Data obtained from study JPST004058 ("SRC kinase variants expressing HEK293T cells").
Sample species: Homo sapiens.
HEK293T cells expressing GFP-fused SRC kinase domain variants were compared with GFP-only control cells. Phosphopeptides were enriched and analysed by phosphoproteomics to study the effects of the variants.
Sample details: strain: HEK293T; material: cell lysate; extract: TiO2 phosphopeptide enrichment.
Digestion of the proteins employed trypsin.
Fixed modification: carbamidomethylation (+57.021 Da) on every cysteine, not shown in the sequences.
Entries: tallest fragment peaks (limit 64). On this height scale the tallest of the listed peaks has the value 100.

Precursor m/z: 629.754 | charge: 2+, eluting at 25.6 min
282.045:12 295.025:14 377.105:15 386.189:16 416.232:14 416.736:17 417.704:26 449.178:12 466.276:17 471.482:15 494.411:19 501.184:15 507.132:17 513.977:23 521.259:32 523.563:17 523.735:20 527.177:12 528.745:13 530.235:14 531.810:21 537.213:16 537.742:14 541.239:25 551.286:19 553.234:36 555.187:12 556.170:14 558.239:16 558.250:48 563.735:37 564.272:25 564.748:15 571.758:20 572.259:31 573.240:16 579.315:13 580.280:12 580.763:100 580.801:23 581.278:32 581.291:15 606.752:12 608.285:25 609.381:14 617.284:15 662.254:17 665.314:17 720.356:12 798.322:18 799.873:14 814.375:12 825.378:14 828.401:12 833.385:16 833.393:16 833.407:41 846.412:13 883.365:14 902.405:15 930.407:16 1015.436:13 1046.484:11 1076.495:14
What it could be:
1) NSS[Phospho]GPQSGWMK [0.50]
2) NS[Phospho]SGPQSGWMK [0.45]
The site of the modification is ambiguous.
Species: Homo sapiens
Explained peaks, taking the likeliest candidate: {"precursor-H3PO4²⁺": 580.763, "b6-H3PO4": 553.234, "y4": 521.259, "y5": 608.285, "y10-H3PO4²⁺": 523.735, "y7": 833.393, "b9-H3PO4": 883.365, "y10-H3PO4": 1046.484}